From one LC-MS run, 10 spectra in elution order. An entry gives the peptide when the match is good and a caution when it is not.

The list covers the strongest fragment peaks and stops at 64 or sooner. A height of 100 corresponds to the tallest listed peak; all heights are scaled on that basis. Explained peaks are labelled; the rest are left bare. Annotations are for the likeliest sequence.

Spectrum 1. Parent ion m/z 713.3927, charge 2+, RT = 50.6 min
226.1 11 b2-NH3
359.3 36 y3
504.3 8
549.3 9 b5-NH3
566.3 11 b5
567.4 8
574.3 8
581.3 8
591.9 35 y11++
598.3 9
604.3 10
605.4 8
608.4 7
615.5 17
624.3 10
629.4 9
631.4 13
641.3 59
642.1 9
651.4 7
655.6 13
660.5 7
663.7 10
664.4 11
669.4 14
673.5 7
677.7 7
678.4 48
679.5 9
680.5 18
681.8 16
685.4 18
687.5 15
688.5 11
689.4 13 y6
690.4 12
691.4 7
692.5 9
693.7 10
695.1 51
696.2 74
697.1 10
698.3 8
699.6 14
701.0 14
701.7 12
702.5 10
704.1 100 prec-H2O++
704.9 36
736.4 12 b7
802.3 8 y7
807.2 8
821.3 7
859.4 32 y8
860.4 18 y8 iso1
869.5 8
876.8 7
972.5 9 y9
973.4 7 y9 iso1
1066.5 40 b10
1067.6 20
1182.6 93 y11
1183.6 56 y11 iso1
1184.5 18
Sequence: NKPLIGINTDPSR via the M+1 peak - 0.85

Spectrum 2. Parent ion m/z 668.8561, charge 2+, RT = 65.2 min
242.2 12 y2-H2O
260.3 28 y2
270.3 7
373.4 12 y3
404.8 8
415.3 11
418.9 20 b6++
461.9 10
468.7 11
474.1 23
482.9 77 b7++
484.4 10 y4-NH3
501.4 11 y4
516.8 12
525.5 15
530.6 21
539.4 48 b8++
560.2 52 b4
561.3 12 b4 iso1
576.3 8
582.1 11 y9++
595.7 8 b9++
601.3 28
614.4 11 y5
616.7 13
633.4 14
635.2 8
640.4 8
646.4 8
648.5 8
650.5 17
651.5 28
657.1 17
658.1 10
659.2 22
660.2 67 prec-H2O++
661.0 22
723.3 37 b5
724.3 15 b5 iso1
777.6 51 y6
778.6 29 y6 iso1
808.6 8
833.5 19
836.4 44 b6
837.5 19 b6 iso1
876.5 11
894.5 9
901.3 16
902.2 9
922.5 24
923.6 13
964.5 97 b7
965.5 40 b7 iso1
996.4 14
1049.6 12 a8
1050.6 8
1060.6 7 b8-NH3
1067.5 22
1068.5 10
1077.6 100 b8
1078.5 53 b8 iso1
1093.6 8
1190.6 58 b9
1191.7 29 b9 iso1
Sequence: C[+71.0371]RNDYIQILK - 0.90

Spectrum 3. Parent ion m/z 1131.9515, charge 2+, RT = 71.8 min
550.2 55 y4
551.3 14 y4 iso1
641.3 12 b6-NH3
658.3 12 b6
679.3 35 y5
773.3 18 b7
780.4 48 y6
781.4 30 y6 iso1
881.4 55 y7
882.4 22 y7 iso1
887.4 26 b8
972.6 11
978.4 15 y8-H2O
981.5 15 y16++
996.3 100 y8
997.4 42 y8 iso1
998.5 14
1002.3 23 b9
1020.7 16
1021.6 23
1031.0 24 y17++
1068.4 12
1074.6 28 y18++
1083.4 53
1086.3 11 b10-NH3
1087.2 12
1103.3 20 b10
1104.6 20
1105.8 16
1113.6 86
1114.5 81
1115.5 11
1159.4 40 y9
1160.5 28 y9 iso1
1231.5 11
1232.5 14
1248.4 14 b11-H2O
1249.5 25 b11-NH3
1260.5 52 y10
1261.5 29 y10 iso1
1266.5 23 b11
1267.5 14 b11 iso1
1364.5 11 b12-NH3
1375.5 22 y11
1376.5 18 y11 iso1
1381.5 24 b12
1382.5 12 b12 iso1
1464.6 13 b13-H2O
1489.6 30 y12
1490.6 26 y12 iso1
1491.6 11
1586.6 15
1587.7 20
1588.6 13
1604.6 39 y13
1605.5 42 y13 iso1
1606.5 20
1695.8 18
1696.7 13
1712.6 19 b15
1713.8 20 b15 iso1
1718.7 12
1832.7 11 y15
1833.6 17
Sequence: NSVEDLDNDTYDTTETC[+57.0215]NR via the M+1 peak - 0.75; NSVEDLDN[+0.9840]DTYDTTETC[+57.0215]NR - 0.05

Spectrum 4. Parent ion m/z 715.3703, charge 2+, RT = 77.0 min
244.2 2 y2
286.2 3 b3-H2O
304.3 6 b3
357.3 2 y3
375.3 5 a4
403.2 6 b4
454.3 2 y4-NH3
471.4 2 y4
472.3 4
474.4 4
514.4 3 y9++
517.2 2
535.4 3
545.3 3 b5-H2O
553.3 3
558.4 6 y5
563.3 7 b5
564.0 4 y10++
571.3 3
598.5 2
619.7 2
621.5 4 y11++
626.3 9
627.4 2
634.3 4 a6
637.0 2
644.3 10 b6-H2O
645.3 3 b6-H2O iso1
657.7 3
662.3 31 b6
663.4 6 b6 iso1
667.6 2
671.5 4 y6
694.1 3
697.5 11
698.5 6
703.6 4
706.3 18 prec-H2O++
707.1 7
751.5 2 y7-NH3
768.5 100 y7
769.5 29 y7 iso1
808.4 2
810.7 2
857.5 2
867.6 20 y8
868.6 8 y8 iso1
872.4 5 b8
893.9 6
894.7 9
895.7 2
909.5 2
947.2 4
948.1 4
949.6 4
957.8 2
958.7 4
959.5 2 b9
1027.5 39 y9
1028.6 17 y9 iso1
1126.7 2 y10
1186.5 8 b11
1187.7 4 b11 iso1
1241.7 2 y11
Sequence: STDVC[+57.0215]VPISNLPK - 0.99
Specificity: one end was not made by the enzyme

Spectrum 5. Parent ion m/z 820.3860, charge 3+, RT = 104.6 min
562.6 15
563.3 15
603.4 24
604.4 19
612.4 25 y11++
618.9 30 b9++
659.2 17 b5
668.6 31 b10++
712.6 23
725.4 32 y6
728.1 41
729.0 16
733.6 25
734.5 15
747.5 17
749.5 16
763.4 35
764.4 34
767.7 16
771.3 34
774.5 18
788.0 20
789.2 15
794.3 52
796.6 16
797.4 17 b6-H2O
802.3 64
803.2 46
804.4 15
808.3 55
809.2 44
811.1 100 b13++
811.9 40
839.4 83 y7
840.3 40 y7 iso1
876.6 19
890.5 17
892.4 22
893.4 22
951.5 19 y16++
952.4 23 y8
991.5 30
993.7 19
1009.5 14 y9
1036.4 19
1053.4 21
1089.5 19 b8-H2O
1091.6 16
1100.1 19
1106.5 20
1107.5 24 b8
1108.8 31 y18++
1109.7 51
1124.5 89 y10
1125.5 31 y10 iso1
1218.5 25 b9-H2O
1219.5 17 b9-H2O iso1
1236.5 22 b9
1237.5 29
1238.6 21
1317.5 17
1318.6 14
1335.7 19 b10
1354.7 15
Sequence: EIWETRYEEVN[+0.9840]GINSDFTQK - 0.98

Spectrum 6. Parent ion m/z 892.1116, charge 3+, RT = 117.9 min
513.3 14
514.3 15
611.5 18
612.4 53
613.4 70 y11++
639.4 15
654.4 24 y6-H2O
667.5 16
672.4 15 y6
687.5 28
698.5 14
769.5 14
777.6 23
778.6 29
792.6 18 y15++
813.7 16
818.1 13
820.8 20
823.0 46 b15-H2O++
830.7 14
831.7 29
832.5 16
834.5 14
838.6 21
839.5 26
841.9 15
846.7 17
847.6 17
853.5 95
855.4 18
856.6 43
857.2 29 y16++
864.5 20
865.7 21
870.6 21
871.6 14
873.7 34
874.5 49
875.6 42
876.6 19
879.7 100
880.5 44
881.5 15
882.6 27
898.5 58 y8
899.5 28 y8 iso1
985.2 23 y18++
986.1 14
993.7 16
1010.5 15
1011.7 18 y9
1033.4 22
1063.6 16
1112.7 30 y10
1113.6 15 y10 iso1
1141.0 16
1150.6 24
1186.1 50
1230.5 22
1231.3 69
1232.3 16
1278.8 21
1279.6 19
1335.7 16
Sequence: MDDVMIKQEGVDSLTIPELQAANR via the M+1 peak - 0.85

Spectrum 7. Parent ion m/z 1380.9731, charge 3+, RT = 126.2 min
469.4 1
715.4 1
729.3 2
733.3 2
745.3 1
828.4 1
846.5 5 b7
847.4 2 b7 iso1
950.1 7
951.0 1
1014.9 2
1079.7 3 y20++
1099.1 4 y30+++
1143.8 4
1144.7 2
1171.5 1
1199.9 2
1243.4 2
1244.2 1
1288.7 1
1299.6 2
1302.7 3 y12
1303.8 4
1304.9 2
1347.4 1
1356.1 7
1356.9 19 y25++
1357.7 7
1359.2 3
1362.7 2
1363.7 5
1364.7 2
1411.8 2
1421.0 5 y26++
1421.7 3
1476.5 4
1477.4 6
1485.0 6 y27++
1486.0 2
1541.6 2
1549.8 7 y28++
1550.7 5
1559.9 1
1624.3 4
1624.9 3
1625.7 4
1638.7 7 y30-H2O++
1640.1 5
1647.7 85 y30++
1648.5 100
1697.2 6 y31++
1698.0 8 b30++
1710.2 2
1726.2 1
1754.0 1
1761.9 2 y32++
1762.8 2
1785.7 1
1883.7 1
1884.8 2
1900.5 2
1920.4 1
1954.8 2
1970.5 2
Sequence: EMIDEEVPVEQEPEAQEEEPQN[+0.9840]AGEPKPFSWAALASK via the M+1 peak - 0.70; EMIDEEVPVEQEPEAQEEEPQ[+0.9840]NAGEPKPFSWAALASK via the M+1 peak - 0.15; EMIDEEVPVEQEPEAQ[+0.9840]EEEPQNAGEPKPFSWAALASK via the M+1 peak - 0.05

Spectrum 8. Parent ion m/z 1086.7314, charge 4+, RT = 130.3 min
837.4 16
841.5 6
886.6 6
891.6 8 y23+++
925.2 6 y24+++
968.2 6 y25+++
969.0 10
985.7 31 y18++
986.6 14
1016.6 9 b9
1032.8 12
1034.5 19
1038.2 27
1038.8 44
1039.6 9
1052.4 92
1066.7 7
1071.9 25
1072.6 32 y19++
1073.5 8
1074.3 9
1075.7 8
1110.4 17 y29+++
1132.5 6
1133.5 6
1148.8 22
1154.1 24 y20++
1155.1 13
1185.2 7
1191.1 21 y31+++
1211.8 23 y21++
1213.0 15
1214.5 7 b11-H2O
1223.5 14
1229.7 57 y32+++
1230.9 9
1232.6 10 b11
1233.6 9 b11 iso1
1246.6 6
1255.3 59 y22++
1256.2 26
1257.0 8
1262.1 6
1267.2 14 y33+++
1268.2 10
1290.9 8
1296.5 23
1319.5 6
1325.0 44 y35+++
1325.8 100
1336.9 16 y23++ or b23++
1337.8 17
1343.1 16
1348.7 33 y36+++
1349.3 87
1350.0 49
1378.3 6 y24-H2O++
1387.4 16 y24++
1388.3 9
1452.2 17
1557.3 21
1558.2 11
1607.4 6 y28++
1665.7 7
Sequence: NWASSLDELDTPIETYSDYC[+71.0371]PTVAAGTDKHEYTSYSSR - 0.40

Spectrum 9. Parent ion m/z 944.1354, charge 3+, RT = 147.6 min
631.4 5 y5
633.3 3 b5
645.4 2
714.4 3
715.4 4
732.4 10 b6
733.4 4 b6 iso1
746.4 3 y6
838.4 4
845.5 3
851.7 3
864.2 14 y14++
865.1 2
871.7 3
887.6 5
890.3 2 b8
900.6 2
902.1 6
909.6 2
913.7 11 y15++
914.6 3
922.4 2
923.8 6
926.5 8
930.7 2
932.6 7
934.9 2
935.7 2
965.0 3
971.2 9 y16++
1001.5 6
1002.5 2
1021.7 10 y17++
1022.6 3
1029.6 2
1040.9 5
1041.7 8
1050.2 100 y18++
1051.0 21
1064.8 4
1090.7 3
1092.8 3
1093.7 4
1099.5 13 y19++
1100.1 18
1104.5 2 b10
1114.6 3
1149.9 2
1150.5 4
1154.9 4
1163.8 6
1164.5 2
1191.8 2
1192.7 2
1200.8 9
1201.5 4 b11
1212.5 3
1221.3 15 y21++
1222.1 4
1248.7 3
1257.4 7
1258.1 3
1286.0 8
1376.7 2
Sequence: FLEDQVGTDVPQVIWDELN[+0.9840]AQEKR - 0.80; FLEDQVGTDVPQVIWDELNAQ[+0.9840]EKR - 0.10

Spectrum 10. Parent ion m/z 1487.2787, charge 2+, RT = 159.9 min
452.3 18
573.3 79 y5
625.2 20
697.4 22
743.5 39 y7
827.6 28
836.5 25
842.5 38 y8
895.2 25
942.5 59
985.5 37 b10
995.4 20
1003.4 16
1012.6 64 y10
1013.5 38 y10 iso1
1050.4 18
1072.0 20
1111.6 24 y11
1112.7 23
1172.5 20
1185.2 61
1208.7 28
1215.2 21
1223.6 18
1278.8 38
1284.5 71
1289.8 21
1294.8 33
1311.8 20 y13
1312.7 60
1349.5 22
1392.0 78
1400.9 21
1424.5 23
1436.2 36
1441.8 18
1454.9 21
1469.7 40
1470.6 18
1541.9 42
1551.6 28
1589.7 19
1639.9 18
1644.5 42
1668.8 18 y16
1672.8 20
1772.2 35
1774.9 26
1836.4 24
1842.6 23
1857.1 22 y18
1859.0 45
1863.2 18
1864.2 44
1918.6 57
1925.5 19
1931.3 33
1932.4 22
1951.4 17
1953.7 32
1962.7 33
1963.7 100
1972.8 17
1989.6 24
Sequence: LSTGAIEEAIMTSEDIAEVAVVGIPDTLK via the M+1 peak - 0.90

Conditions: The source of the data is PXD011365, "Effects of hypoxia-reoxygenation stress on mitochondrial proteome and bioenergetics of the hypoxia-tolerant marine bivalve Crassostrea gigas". Taxon: Magallana gigas. Sample details: material: gill mitochondria; extract: phosphoprotein-enriched mitochondrial proteins. The proteins underwent trypsin digestion. Fragmentation was carried out by CID. Fragment tolerance: 0.5 m/z.